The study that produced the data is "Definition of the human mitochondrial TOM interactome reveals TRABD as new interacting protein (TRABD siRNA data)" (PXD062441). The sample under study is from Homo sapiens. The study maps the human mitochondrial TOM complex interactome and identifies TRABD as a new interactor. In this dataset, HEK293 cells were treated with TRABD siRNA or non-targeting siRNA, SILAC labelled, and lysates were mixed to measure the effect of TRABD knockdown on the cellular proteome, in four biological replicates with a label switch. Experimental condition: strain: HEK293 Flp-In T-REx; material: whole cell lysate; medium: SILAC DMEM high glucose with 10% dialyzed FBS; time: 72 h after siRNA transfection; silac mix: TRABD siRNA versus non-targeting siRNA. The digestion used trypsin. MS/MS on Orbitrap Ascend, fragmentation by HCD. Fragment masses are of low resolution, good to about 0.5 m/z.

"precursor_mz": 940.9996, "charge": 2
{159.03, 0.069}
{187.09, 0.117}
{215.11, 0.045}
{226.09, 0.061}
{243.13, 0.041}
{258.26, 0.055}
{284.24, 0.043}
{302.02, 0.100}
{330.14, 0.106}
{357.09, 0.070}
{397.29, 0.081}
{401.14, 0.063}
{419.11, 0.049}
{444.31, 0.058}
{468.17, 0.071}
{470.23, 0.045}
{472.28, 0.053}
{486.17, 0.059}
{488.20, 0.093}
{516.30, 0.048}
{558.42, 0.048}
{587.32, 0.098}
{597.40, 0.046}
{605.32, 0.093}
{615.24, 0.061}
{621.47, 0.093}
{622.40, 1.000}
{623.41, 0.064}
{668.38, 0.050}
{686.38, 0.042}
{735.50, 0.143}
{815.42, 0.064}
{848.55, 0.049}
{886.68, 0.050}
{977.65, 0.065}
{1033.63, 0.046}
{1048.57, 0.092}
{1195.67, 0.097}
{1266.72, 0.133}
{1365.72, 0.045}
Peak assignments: 159.03 is W immonium | 187.09 is a2 | 215.11 is b2 | 330.14 is b3 | 397.29 is y3 | 488.20 is a4 | 516.30 is b4 | 587.32 is a5 | 597.40 is b5-H2O | 605.32 is y5-NH3 | 615.24 is b5 | 622.40 is y5 | 623.41 is y5 iso1 | 668.38 is b6-H2O | 686.38 is b6 | 735.50 is y6 | 815.42 is b7-H2O | 848.55 is y7 | 977.65 is y8 | 1033.63 is b9 | 1048.57 is y9 | 1195.67 is y10 | 1266.72 is y11 | 1365.72 is y12
Best candidate: TIDWVAFAEIIPQNQK[Label:13C(6)15N(2)], 0.99
Modifications: a heavy SILAC label on K16; Elemental formula: C81[13C]6H133N19[15N]2O25; Matched intensity: 74%; Bond coverage: 11 of 15; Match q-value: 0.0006; Source protein: ATP synthase peripheral stalk subunit d, mitochondrial (ATP5PD, O75947); Residues: 10-25